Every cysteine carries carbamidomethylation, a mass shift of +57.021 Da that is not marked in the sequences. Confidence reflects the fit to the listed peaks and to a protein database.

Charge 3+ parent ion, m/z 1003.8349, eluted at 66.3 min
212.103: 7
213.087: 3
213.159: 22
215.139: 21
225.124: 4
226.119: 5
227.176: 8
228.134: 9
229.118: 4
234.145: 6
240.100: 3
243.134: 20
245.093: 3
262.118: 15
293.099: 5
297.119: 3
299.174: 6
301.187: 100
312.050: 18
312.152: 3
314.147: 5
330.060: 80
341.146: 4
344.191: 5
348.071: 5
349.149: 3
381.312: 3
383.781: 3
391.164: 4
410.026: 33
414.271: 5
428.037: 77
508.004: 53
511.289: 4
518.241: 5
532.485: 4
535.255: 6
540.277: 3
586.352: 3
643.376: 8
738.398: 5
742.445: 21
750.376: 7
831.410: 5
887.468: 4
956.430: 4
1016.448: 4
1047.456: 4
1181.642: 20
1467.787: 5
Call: LVMSSDSYGEIIGQFNSPDGAVVGATLPGK
Est. probability: 60%
Next best: anything else (40%)
Measured neutral mass: 3008.483 Da
Peak assignments:
mz,ion
301.187,y3
213.159,b2
742.445,y8
1181.642,y13
228.134,internal GAV
643.376,y7
414.271,y4
341.146,internal PDGA
586.352,y6
349.149,internal FNS

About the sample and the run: Runs appear to be phosphoproteomic analyses (HAMMOC phosphopeptide enrichment) of Klebsiella pneumoniae and a magA-related sample. The enzyme used for digestion was trypsin.